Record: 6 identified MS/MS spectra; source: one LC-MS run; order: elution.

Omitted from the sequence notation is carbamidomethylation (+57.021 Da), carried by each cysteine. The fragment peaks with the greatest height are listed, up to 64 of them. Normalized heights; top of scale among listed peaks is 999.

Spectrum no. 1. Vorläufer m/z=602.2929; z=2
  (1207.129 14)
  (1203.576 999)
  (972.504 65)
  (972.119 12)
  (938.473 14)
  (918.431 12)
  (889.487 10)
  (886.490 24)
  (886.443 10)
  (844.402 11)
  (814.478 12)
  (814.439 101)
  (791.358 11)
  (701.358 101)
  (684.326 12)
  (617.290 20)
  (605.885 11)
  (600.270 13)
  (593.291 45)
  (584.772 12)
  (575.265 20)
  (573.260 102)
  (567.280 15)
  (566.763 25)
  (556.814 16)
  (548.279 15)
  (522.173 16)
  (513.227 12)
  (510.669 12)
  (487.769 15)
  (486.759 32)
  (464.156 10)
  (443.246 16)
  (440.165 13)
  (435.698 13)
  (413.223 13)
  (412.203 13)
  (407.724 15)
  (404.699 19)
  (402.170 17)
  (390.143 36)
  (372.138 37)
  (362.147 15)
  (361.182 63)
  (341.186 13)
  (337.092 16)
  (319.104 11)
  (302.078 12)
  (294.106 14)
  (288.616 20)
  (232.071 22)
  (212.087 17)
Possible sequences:
1) ACSAIKPDGER (confident)
Monoisotopic mass: 1202.5714 Da | Source protein: Uncharacterized protein (CCNA_02913, A0A0H3CDE9) | Taxon: Caulobacter vibrioides
Peak identities:
  232.071 b2
  319.104 b3
  361.182 y3
  362.147 a4
  372.138 b4-H2O
  390.143 b4
  407.724 y7^2+
  443.246 y8^2+
  486.759 y9^2+
  573.260 y5
  593.291 parent-H2O^2+
  684.326 y6-NH3
  701.358 y6
  814.439 y7
  972.504 y9
  1203.576 parent

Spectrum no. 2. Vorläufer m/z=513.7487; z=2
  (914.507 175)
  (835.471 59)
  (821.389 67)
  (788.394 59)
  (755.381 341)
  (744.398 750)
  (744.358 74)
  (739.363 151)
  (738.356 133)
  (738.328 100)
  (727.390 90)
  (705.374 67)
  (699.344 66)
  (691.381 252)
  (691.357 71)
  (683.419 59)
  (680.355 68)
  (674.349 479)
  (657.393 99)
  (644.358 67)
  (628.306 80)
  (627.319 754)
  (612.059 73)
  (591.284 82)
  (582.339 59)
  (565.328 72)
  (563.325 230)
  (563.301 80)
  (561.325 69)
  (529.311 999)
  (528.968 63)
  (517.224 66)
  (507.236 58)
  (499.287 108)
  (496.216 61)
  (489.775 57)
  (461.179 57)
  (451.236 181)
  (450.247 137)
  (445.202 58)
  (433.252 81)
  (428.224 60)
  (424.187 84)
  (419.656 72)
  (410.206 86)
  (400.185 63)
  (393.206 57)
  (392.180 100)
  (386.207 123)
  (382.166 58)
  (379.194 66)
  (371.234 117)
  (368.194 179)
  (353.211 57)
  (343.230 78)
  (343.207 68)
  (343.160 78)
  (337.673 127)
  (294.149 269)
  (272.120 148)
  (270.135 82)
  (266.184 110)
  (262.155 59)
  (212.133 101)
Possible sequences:
1) GDVQIGYM[+15.9949]K (fairly confident)
Monoisotopic mass: 1025.4852 Da | Source protein: Beta-barrel porin type 2 (CCNA_00162, A0A0H3C3X1) | Taxon: Caulobacter vibrioides
Peak identities:
  294.149 y2
  400.185 b4
  563.325 y5-CH4SO
  627.319 y5
  691.381 y6-CH4SO
  738.356 y6-NH3
  755.381 y6

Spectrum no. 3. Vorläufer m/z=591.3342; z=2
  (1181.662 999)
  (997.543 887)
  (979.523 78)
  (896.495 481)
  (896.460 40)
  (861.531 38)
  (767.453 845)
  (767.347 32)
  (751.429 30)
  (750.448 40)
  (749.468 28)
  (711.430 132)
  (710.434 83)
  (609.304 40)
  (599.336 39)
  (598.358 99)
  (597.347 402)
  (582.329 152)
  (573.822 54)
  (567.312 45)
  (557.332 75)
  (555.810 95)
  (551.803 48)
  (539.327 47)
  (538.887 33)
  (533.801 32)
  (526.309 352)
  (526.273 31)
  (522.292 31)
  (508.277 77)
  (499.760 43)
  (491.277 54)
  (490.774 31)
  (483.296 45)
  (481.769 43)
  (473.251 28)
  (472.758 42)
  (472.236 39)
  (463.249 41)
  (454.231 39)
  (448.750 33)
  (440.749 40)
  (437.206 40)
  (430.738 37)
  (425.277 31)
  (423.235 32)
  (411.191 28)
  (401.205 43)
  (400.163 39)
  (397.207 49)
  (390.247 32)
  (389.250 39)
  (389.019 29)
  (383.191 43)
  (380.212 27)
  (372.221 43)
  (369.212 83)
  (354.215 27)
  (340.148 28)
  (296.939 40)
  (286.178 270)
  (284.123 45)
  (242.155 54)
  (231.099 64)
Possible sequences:
1) ALTEGLAHTLR (confident)
Monoisotopic mass: 1180.6564 Da | Source protein: Short chain dehydrogenase (CCNA_03799, A0A0H3CG21) | Taxon: Caulobacter vibrioides
Peak identities:
  231.099 internal TE
  286.178 b3
  372.221 y3-NH3
  389.250 y3
  401.205 internal LTEG
  423.235 internal LAHT
  448.750 y8^2+
  454.231 b5-H2O
  472.236 b5
  526.309 y4
  567.312 b6-H2O
  582.329 parent-H2O^2+
  597.347 y5
  710.434 y6
  767.453 y7
  896.495 y8
  979.523 y9-H2O
  997.543 y9
  1181.662 parent

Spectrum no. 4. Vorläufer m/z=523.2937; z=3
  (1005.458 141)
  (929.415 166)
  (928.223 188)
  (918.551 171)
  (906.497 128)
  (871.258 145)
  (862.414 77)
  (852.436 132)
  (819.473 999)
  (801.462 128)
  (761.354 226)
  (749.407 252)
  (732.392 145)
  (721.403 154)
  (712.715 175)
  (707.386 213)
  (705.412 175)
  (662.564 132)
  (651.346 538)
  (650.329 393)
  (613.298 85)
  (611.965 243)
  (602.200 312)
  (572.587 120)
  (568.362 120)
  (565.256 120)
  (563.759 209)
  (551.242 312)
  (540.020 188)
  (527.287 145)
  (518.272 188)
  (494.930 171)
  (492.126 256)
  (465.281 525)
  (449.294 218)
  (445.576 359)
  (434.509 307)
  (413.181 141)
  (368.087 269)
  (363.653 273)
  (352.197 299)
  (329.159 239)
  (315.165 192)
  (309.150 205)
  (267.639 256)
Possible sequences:
1) ITHLPTGVVVTSSEK (fairly confident)
Monoisotopic mass: 1566.8617 Da | Source protein: Peptide chain release factor 1 (prfA, Q9A9V5) | Taxon: Caulobacter vibrioides
Peak identities:
  352.197 b3
  465.281 b4
  650.329 y6
  749.407 y7
  801.462 b8-H2O
  819.473 b8
  918.551 b9

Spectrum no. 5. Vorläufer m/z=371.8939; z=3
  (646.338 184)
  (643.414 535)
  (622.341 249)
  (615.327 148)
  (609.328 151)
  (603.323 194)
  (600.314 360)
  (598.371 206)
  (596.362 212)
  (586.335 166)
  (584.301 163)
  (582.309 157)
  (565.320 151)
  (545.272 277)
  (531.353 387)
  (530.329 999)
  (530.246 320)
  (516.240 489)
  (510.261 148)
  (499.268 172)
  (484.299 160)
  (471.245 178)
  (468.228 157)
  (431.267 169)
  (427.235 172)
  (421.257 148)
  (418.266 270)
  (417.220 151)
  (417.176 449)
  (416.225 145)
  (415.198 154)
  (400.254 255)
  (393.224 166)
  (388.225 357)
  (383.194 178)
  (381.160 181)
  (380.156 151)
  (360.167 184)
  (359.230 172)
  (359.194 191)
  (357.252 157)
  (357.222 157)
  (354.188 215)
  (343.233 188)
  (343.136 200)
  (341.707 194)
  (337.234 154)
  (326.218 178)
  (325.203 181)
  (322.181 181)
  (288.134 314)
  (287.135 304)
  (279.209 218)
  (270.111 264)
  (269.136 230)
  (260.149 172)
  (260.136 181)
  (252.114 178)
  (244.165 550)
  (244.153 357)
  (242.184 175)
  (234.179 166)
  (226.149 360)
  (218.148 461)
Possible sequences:
1) LKTWEVLPK (fairly confident)
Monoisotopic mass: 1112.6594 Da | Source protein: Small ribosomal subunit protein uS17 (rpsQ, B8H4E3) | Taxon: Caulobacter vibrioides
Peak identities:
  242.184 b2
  244.165 y2
  343.233 b3
  357.252 y3

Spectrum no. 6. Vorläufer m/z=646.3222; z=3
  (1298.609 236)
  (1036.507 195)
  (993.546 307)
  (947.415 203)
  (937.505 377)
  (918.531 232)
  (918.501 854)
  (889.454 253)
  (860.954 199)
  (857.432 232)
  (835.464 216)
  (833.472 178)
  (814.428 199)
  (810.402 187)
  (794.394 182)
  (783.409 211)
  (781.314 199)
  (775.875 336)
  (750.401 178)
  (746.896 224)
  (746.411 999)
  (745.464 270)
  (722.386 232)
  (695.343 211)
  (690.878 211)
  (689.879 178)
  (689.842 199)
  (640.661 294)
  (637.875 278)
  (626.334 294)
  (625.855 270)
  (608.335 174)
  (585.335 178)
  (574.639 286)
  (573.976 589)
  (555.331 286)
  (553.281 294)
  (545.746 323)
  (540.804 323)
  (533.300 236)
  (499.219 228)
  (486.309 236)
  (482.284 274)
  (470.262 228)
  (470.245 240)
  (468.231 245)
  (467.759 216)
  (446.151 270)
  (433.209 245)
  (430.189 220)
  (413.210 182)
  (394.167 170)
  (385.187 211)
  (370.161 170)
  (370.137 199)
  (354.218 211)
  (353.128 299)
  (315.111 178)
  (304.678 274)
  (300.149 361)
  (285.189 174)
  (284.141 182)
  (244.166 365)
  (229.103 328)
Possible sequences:
1) CGPMLAGLAESLEHGAVPK (fairly confident)
Monoisotopic mass: 1935.9547 Da | Source protein: Fumarylacetoacetase superfamily protein (CCNA_02614, A0A0H3CB03) | Taxon: Caulobacter vibrioides
Peak identities:
  244.166 y2
  304.678 y6^2+
  315.111 b3
  446.151 b4
  573.976 y17^3+
  746.411 y15^2+
  937.505 y9

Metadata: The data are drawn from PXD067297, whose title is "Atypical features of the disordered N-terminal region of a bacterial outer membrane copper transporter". Material from Caulobacter vibrioides NA1000 was analysed. Proteolysis: trypsin. The instrument in this experiment was timsTOF Pro.